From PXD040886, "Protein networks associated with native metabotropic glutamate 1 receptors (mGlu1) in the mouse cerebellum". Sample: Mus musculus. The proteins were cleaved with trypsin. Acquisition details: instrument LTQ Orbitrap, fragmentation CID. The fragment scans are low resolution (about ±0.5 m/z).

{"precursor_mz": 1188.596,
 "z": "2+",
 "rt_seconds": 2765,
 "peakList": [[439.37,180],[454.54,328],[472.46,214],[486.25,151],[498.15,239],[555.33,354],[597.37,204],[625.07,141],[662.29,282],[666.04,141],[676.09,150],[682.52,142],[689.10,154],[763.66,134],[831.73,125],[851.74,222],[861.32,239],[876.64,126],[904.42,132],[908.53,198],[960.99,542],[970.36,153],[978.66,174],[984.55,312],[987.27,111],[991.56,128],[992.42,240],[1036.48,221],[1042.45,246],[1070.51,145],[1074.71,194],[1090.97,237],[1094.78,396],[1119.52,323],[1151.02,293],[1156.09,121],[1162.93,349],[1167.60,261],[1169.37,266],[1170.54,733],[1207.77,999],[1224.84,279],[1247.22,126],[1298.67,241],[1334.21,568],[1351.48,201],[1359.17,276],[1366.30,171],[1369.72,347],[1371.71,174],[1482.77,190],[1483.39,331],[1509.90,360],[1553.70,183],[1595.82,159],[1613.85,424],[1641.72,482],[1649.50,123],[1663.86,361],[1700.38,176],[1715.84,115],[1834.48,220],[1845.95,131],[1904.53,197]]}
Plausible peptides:
1. NAVLDEANNDILAFLSGM(+15.99)PVTR | 90%
Modifications: oxidation on M18; Calculated monoisotopic mass: 2375.1791 Da; Intensity explained: 20%; Cleavages seen: 6 of 21; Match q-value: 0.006; Species: Mus musculus; Neutral mass: 2375.177 Da; Order taken from the database: N1-A7, N8-I11, A13-F14, S16-M18, P19-R22
Peak assignments: y4 = 472.46, y8 = 876.64, y10 = 1094.78, b11 = 1169.37, y11 = 1207.77, b14-H2O = 1482.77, b15-H2O = 1595.82, b15 = 1613.85, y15 = 1663.86, y17-H2O = 1845.95